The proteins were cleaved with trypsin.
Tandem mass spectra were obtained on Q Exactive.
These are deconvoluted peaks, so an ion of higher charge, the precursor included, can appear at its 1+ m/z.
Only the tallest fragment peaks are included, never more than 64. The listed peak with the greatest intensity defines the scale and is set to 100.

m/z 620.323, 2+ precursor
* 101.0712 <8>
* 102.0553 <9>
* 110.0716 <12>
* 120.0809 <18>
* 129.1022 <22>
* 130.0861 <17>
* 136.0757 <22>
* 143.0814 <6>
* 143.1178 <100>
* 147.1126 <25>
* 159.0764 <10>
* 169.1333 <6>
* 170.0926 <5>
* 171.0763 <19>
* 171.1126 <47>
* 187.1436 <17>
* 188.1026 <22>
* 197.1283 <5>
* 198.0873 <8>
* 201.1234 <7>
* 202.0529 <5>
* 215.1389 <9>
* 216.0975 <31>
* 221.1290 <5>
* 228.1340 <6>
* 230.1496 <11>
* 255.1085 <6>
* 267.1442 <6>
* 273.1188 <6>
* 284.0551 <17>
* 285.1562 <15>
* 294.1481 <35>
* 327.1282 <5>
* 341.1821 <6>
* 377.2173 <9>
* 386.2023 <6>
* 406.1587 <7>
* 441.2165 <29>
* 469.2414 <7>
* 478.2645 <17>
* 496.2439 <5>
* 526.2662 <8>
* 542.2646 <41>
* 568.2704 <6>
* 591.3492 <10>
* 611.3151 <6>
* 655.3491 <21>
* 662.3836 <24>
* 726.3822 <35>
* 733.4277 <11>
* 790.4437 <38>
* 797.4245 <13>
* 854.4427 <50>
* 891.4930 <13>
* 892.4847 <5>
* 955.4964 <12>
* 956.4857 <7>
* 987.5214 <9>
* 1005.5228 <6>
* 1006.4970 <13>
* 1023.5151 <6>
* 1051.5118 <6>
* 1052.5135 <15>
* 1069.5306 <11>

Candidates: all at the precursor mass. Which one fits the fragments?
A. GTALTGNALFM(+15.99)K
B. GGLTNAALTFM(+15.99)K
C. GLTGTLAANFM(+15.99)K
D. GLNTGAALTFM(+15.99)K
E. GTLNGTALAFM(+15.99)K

Choice D (GLNTGAALTFM(+15.99)K). How many b and y ions match? 4 for A, 8 for B, 5 for C, 13 for D and 7 for E.

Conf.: 99%
Peaks accounted for:
147.1126,y1
294.1481,y2
441.2165,y3
542.2646,y4
655.3491,y5
726.3822,y6
797.4245,y7
854.4427,y8
955.4964,y9
1069.5306,y10
171.1126,b2
285.1562,b3
386.2023,b4
129.1022,y1-H2O
130.0861,y1-NH3
230.1496,y2-CH4SO
377.2173,y3-CH4SO
478.2645,y4-CH4SO
591.3492,y5-CH4SO
662.3836,y6-CH4SO
733.4277,y7-CH4SO
790.4437,y8-CH4SO
891.4930,y9-CH4SO
469.2414,y9-H2O 2+
1052.5135,y10-NH3
526.2662,y10-H2O 2+
267.1442,b3-H2O
568.2704,b7-NH3
143.1178,a2
611.3151,precursor-H2O 2+
143.0814,int(AA)
159.0764,int(TG)
187.1436,int(LT-CO)
188.1026,int(NT-CO)
197.1283,int(LT-H2O)
198.0873,int(NT-H2O)
215.1389,int(LT)
216.0975,int(NT)
228.1340,int(LN)
255.1085,int(NTG-H2O)
273.1188,int(NTG)
120.0809,F immonium